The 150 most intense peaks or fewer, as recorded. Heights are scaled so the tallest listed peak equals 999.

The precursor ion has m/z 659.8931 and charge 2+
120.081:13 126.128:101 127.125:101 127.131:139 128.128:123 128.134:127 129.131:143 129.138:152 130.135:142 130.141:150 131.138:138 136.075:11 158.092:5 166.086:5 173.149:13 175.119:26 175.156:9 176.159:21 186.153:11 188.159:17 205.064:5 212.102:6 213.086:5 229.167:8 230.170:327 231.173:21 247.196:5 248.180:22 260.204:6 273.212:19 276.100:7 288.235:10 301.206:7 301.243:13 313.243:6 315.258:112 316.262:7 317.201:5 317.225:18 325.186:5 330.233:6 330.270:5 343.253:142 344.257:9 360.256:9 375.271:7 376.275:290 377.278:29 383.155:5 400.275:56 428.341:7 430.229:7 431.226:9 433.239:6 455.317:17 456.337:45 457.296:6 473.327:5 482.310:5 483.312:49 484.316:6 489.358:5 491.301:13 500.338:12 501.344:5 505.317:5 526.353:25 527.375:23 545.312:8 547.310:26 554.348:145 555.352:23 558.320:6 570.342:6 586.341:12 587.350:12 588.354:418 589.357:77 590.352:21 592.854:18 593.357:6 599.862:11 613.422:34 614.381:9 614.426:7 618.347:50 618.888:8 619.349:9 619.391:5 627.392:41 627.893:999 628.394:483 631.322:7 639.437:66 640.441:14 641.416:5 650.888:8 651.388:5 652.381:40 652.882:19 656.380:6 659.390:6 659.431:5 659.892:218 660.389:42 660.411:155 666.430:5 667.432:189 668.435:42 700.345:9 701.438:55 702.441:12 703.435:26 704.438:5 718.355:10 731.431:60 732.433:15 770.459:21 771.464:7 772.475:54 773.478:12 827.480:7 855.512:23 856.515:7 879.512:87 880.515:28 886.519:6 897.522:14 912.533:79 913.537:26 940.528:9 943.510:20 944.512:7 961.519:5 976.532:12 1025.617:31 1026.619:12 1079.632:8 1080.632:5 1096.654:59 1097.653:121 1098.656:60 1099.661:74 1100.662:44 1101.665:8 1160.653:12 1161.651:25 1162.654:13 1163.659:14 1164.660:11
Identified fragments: 376.275 y1 +K(+229.16), 491.301 y2 +D, 588.354 y3 +P, 701.438 y4 +I, 772.475 y5 +A, 976.532 y7 +GM(+15.99), 343.253 b1 +(+229.16)-L, 400.275 b2 +G, 547.310 b3 +M(+15.99), 618.347 b4 +A, 731.431 b5 +I, 943.510 b7 +PD, 570.342 y3-H2O, 855.512 y6-CH4SO, 912.533 y7-CH4SO, 483.312 b3-CH4SO, 554.348 b4-CH4SO, 667.432 b5-CH4SO, 879.512 b7-CH4SO, 315.258 a1, 590.352 a4, 703.435 a5, 627.893 prec-CH4SO^2, 650.888 prec-H2O^2, 659.892 prec^2, 276.100 GM(+15.99)A internal, 230.170 intact tag, 126.128 reporter ion, 127.125 reporter ion, 127.131 reporter ion, 128.128 reporter ion, 128.134 reporter ion, 129.131 reporter ion, 129.138 reporter ion, 130.135 reporter ion, 130.141 reporter ion, 131.138 reporter ion, 231.173 intact tag isotope, 316.262 a1 isotope, 344.257 b1 isotope, 377.278 y1 isotope, 484.316 b3-CH4SO isotope, 555.352 b4-CH4SO isotope, 589.357 y3 isotope, 619.349 b4 isotope, 628.394 prec-CH4SO^2 isotope, 651.388 prec-H2O^2 isotope, 660.389 prec^2 isotope, 668.435 b5-CH4SO isotope, 702.441 y4 isotope, 704.438 a5 isotope, 732.433 b5 isotope, 773.478 y5 isotope, 856.515 y6-CH4SO isotope, 880.515 b7-CH4SO isotope, 913.537 y7-CH4SO isotope, 944.512 b7 isotope
Call: (+229.16)-LGM(+15.99)AIPDK(+229.16)
Match confidence: very high
Mods: a TMT 6/10/11-plex tag on the N-terminus, oxidation on M3 and a TMT 6/10/11-plex tag on K8 | Elemental formula: C53[13C]8H105N11[15N]2O16S | Share of listed intensity explained: 78% | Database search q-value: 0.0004 | Order not shown by the fragments: none

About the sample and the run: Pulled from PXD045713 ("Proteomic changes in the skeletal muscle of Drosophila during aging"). Sample origin: Drosophila melanogaster. Sample conditions: run type: fraction series; strain: w1118; material: thorax (skeletal muscle), male; mixed conditions: age 1 week and 8 weeks; fraction: 5. Enzyme used for proteolysis: trypsin. Instrument: Orbitrap Fusion, HCD.